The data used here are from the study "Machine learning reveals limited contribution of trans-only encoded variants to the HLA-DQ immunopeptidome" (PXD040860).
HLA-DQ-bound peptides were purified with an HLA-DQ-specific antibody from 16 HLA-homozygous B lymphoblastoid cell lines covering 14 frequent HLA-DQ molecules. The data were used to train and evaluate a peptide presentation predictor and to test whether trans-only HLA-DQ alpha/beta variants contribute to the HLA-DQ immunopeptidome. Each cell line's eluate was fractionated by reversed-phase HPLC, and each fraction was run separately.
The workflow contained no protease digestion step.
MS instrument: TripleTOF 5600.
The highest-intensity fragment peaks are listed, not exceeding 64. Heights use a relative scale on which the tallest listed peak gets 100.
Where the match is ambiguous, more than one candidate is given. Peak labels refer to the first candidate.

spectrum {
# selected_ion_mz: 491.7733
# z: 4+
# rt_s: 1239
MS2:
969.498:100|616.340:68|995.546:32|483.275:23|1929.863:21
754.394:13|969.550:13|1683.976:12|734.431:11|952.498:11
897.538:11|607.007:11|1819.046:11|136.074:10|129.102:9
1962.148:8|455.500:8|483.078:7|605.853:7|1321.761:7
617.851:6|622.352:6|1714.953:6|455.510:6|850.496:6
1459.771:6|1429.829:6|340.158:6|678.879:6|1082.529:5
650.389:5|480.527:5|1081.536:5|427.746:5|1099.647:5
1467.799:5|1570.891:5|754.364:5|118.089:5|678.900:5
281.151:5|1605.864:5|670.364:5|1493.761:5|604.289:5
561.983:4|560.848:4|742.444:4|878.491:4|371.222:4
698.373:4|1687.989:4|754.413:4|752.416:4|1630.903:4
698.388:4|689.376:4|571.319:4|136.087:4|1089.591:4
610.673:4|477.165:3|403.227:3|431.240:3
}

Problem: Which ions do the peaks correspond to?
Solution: 118.09 y1 | 136.07 Imm-Y | 281.15 y2 | 340.16 b3-NH3 | 427.75 b7(2+) | 561.98 b14(3+) | 605.85 b10(2+) | 616.34 b15(3+) | 670.36 b11(2+) | 698.39 b6 | 734.43 b12(2+) | 754.39 y6 | 952.50 b8-NH3 | 969.50 b8 | 995.55 y8 | 1321.76 b11-H2O | 1467.80 b12 | 1683.98 b14

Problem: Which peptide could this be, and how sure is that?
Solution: AEREIVRDIKEKLCYV (confidence 99%)